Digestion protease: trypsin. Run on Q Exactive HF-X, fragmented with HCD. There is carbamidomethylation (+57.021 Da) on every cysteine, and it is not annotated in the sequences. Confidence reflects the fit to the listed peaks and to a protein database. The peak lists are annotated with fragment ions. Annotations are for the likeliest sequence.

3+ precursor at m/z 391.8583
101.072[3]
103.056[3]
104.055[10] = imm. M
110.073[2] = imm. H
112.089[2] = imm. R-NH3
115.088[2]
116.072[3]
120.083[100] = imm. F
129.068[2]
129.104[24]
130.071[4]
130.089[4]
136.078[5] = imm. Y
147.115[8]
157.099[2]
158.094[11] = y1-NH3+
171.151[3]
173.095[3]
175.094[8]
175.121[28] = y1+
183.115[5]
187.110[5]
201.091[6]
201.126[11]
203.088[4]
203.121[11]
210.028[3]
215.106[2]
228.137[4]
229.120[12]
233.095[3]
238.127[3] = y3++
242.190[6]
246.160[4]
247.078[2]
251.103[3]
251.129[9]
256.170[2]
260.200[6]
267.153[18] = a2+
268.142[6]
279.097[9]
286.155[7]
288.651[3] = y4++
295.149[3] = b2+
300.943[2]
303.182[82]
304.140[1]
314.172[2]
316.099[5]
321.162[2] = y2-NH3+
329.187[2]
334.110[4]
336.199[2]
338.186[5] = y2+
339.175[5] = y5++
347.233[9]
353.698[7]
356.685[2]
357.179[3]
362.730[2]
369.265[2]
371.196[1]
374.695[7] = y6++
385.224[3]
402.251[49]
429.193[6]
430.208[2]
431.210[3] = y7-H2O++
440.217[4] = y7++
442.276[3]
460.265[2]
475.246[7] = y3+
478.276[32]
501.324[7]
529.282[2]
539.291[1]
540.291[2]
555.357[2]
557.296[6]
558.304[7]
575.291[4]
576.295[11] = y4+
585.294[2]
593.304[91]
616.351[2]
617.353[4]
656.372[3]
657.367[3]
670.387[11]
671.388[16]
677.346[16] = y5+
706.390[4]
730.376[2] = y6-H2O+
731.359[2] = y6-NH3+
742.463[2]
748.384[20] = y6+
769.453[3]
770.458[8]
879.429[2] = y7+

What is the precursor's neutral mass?
The neutral mass is 1172.553 Da, from (m/z − 1.00728) × 3.

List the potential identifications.
FFMATTHYR
Estimated probability: 90%
Competing matches: none found
Another precursor seems to contribute: IKAELDVVGAR (3+, m/z 390.90): 242.190 = b2+, 246.160 = y2+, 303.182 = y3+, 402.251 = y4+, 501.324 = y5+, 555.357 = b5+, 616.351 = y6+, 670.387 = b6+, 769.453 = b7+